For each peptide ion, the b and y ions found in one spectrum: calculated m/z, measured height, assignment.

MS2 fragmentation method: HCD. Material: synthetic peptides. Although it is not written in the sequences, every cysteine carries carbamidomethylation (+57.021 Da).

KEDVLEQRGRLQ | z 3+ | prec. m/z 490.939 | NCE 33
671.857 (100) [y11 2+]; 607.336 (58) [y10 2+]; 379.225 (36) [y6 2+]; 549.823 (28) [y9 2+]; 500.288 (10) [y8 2+];
147.076 (5) [y1]; 443.746 (4) [y7 2+]; 473.283 (4) [y4]; 258.145 (2) [b2]; 260.160 (2) [y2];
315.196 (2) [y5 2+]; 373.172 (2) [b3]; 472.240 (2) [b4]; 585.324 (2) [b5]; 714.367 (1) [b6]

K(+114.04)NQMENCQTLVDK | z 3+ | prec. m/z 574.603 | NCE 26
575.340 (100) [y5]; 703.398 (67) [y6]; 262.140 (66) [y2]; 616.287 (51) [b4]; 361.208 (46) [y3];
745.330 (45) [b5]; 863.429 (44) [y7]; 485.247 (43) [b3]; 977.472 (42) [y8]; 510.205 (37) [b7 2+];
474.292 (33) [y4]; 683.310 (30) [y11 2+]; 859.373 (30) [b6]; 432.218 (26) [y7 2+]; 147.113 (23) [y1];
489.240 (22) [y8 2+]; 430.190 (19) [b6 2+]; 357.188 (16) [b2]; 624.758 (14) [b9 2+]; 373.169 (11) [b5 2+];
1106.515 (10) [y9]; 1019.403 (9) [b7]; 553.761 (6) [y9 2+]; 619.281 (6) [y10 2+]; 730.835 (6) [b11 2+];
352.203 (5) [y6 2+]; 681.300 (5) [b10 2+]

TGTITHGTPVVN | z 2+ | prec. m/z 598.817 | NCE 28
133.061 (100) [y1]; 232.129 (70) [y2]; 965.505 (68) [b10]; 769.384 (33) [b8]; 1064.573 (33) [b11];
469.259 (26) [y9 2+]; 483.256 (24) [b10 2+]; 428.250 (23) [y4]; 433.722 (19) [b9 2+]; 474.256 (12) [b5];
532.790 (10) [b11 2+]; 937.510 (6) [y9]; 611.315 (4) [b6]; 260.124 (3) [b3]; 668.336 (3) [b7];
159.076 (2) [b2]; 385.196 (2) [b8 2+]; 824.426 (2) [y8]

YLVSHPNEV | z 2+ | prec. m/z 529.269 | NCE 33
781.384 (100) [y7]; 458.225 (89) [y4]; 277.155 (50) [b2]; 894.468 (32) [y8]; 682.315 (31) [y6];
595.283 (14) [y5]; 118.086 (12) [y1]; 940.452 (7) [b8]; 600.314 (6) [b5]; 361.172 (5) [y3];
811.410 (5) [b7]; 376.223 (3) [b3]; 247.129 (2) [y2]

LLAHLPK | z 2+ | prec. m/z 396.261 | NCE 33
565.346 (100) [y5]; 244.166 (99) [y2]; 435.271 (76) [b4]; 147.113 (72) [y1]; 357.250 (59) [y3];
678.430 (50) [y6]; 227.175 (41) [b2]; 339.719 (31) [y6 2+]; 283.176 (21) [y5 2+]; 247.658 (20) [y4 2+];
494.309 (17) [y4]; 548.355 (15) [b5]

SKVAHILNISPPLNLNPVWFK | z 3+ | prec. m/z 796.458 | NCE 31
662.874 (100) [y11 2+]; 1063.626 (32) [b10]; 1227.688 (21) [y10]; 1324.741 (21) [y11]; 676.382 (19) [y5];
147.113 (14) [y1]; 294.181 (14) [y2]; 523.299 (14) [b5]; 636.383 (14) [b6]; 432.259 (13) [b8 2+];
863.510 (13) [b8]; 480.261 (12) [y3]; 790.425 (12) [y6]; 976.594 (11) [b9]; 1017.552 (11) [y8];
532.317 (10) [b10 2+]; 614.348 (10) [y10 2+]; 580.843 (9) [b11 2+]; 488.801 (6) [b9 2+]; 903.509 (6) [y7];
1130.636 (6) [y9]; 216.134 (3) [b2]; 1047.597 (3) [b19 2+]; 629.369 (2) [b12 2+]; 706.390 (2) [y12 2+];
1411.773 (2) [y12]

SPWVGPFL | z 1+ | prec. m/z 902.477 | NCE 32
371.171 (100) [b3]; 433.245 (32) [y4]; 376.223 (31) [y3]; 470.240 (20) [b4]; 527.261 (17) [b5];
185.092 (14) [b2]; 532.313 (13) [y5]; 279.170 (9) [y2]

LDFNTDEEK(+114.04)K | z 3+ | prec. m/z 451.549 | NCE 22
620.278 (100) [y9 2+]; 562.765 (98) [y8 2+]; 229.118 (61) [b2]; 647.336 (41) [y4]; 863.411 (29) [y6];
518.293 (28) [y3]; 762.363 (27) [y5]; 489.230 (22) [y7 2+]; 389.251 (18) [y2]; 977.453 (14) [y7];
432.209 (12) [y6 2+]; 490.230 (12) [b4]; 706.304 (10) [b6]; 147.113 (9) [y1]; 591.277 (9) [b5];
376.187 (6) [b3]; 381.685 (4) [y5 2+]; 195.129 (3) [y2 2+]; 324.172 (3) [y4 2+]; 835.347 (3) [b7];
259.650 (2) [y3 2+]; 603.767 (1) [b9 2+]

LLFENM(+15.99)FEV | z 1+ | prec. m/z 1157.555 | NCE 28
764.365 (100) [b6]; 911.433 (68) [b7]; 1040.476 (57) [b8]; 541.233 (38) [y4]; 655.276 (37) [y5];
931.387 (37) [y7]; 227.175 (34) [b2]; 617.329 (34) [b5]; 374.244 (26) [b3]; 503.286 (24) [b4];
394.197 (20) [y3]